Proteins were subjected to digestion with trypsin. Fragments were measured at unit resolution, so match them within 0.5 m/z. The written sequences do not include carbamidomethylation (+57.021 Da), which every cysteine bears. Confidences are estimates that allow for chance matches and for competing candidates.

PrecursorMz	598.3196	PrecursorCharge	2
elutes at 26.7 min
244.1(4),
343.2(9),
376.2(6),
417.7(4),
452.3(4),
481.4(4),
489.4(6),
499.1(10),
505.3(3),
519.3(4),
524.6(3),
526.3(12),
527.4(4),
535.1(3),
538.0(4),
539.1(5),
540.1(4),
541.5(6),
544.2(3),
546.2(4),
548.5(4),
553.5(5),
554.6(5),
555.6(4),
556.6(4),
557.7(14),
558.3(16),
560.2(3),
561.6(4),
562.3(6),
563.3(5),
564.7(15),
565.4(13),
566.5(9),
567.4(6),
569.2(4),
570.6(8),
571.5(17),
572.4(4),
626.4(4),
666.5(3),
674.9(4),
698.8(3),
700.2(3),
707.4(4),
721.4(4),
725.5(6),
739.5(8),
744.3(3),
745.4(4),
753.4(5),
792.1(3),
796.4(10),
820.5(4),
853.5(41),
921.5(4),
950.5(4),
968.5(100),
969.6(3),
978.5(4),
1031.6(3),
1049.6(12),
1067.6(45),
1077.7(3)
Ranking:
* KVDGGYSLTGAK (prob. 0.99)
Chemical formula: C52H86N14O18; Theoretical neutral mass: 1194.6245 Da; Error: +0.2 ppm; Bonds covered: 10 of 11; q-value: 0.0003
Assignments: b3+ (343.2), y4+ (376.2), y5+ (489.4), y6-H2O+ (558.3), b7+ (707.4), y7-H2O+ (721.4), y7+ (739.5), y8+ (796.4), b8+ (820.5), y9+ (853.5), b9+ (921.5), y10+ (968.5), y10+ isotope (969.6), b10+ (978.5), b11-H2O+ (1031.6), b11+ (1049.6), y11+ (1067.6)